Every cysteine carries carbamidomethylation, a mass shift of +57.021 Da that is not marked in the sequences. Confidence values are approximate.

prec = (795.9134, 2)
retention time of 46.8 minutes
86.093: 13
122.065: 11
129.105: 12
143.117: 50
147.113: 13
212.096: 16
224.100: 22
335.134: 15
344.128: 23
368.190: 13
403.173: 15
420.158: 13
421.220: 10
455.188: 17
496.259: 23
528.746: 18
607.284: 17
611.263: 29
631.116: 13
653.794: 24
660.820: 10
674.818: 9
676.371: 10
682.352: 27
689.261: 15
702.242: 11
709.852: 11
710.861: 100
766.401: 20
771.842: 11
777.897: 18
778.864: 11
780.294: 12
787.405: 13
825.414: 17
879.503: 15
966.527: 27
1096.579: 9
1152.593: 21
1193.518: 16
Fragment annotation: 147.113 [y1]; 766.401 [y7]; 879.503 [y8]; 966.527 [y9]; 1152.593 [y11]; 682.352 [y13²⁺]; 710.861 [y14²⁺]; 496.259 [b6]; 825.414 [b9]; 421.220 [b5-H2O]; 607.284 [b7-H2O]; 143.117 [a2]; 787.405 [p-NH3²⁺]
Peptide call: AVGPNGESLTATQAFK
Confidence: very high
Formula: C69H111N19O24 | Matched intensity: 47% | Bond coverage: 8 of 15 | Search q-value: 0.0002 | Precursor neutral mass: 1589.812 Da | Order taken from the database: A1-V2, P4-N5, T10-F15

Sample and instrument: Biological source: Morus alba. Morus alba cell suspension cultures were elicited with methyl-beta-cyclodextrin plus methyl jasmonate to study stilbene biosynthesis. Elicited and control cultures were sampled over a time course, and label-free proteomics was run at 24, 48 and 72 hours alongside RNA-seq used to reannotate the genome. The sample: material: suspension culture cells; extract: total protein, phenol extraction, tryptic digest; time: 48 h. Peptides were produced with trypsin as the protease. MS instrument: 6550 iFunnel Q-TOF LC/MS | fragmentation: CID.